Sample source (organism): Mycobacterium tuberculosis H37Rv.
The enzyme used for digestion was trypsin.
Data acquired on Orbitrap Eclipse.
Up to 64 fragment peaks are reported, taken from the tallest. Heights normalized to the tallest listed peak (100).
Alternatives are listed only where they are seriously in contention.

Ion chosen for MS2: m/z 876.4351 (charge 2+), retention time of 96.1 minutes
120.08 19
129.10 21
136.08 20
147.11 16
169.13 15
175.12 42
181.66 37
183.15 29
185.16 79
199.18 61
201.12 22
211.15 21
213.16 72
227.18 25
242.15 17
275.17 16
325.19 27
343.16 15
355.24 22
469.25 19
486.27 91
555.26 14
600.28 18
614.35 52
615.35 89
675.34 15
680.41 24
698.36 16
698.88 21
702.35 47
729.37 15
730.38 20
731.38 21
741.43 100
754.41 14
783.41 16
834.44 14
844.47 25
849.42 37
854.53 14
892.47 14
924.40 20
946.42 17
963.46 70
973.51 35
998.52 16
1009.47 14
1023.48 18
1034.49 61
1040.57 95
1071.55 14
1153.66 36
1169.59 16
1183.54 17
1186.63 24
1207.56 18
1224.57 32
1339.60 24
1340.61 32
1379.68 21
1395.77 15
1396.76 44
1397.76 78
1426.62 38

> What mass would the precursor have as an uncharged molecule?
In daltons, 1750.856, from (m/z − 1.00728) × 2.

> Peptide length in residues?
Its length is 15 residues.

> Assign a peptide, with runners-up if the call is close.
VLLSDW[+3.9949]ANFSEPVDR
How sure: fairly high, 90%

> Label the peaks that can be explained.
120.08 imm. F, 175.12 y1, 185.16 a2, 213.16 b2, 469.25 y4-NH3, 486.27 y4, 702.35 y6, 849.42 y7, 963.46 y8, 1034.49 y9, 1224.57 y10, 1339.60 y11, 1340.61 y11 isotope, 1426.62 y12

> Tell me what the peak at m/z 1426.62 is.
For m/z 1426.62, the assignment is y12: the last 12 residues (SDWANFSEPVDR), charge 1+.